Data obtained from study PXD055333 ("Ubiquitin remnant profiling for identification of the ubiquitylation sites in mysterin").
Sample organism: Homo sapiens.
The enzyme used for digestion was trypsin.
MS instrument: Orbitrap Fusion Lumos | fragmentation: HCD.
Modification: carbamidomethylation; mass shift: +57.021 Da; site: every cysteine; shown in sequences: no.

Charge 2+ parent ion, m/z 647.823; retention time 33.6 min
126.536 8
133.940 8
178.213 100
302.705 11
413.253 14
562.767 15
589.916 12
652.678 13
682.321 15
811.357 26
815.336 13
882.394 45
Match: VAK(gg)AEEGASYR
Assignment confidence: probable
Modifications: a diglycine remnant of ubiquitin on K3
Calculated mass: 1293.6313 Da
Matched intensity: 41%
Bond coverage: 4 of 10
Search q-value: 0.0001
Protein's organism: Homo sapiens
Neutral mass: 1293.631 Da
Assignments:
y(8)	882.394
y(7)	811.357
y(9)^2	562.767
y(6)	682.321
b(3)	413.253